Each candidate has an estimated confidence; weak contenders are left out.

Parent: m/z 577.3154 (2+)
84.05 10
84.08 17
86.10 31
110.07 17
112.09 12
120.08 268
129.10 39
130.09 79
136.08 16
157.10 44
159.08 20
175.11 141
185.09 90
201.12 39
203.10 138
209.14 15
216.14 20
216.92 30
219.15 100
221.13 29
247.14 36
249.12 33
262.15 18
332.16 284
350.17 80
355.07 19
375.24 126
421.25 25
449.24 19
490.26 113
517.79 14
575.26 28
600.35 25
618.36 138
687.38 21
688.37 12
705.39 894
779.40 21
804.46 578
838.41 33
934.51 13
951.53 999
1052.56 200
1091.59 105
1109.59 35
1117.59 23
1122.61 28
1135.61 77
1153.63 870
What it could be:
1. TTFVSKDISR | secure
Modified residues: none | Elemental formula: C50H84N14O17 | Monoisotopic mass: 1152.6139 Da | Precursor mass error: +2.0 ppm | Backbone bonds with an ion: 7 of 9 | Precursor neutral mass: 1152.616 Da
Marked peaks:
84.08	imm(K-17)
86.10	imm(L/I)
112.09	imm(R-17)
120.08	imm(F)
175.11	a2
185.09	b2-18
201.12	internal IS
203.10	b2
216.14	internal SK
219.15	internal FV-28
221.13	internal TF-28
247.14	internal FV
249.12	internal TF
262.15	y2
332.16	b3-18
350.17	b3
375.24	y3
421.25	a4
449.24	b4
490.26	y4
517.79	y9-18^2
600.35	y5-18
618.36	y5
687.38	y6-18
688.37	y6-17
705.39	y6
779.40	b7
804.46	y7
951.53	y8
1153.63	parent

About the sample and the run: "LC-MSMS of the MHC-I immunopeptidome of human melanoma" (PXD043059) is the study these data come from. Species sampled: Homo sapiens. Conditions of this sample: extract: MHC class I immunoprecipitated peptides. The spectra come from peptides that were not subjected to protease digestion. The measurements were made on orbitrap.